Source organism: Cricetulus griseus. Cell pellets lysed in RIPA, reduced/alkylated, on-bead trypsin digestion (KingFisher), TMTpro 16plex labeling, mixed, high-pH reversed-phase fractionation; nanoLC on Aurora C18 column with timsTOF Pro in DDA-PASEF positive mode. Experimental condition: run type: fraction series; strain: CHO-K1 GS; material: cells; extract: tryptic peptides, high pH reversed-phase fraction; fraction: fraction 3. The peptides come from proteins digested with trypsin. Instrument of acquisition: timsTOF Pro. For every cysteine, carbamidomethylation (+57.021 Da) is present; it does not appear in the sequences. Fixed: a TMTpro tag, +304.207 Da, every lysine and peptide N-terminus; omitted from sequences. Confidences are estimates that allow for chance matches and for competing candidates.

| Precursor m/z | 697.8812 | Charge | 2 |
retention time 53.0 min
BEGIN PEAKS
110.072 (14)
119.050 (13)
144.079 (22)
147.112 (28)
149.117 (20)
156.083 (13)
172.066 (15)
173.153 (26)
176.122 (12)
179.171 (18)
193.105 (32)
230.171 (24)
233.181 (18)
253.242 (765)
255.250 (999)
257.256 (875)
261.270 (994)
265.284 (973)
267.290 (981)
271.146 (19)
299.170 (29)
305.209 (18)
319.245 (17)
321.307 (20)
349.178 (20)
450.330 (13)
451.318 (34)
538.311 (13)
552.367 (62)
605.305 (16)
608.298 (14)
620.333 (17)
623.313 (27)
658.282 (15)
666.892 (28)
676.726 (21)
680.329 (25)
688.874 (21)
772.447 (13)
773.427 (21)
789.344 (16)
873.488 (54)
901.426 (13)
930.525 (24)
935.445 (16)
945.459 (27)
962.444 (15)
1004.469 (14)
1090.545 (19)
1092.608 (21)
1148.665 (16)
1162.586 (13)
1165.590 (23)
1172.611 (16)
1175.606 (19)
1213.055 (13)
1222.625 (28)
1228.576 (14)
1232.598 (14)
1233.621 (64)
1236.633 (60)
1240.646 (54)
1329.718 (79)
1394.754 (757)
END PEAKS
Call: CGTGYTK
Certainty: highly likely
PTMs: only the fixed ones
Elemental formula: C48[13C]14H101N11[15N]4O18S
Matched intensity: 13%
Backbone bonds with an ion: 6 of 6
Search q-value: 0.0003
Peptide ends: one end was not made by the enzyme
Order not shown by the fragments: none
Annotated peaks: 451.318 y1, 552.367 y2, 772.447 y4, 873.488 y5, 930.525 y6, 623.313 b3, 680.329 b4, 605.305 b3-H2O, 688.874 prec-H2O(2+), 1394.754 prec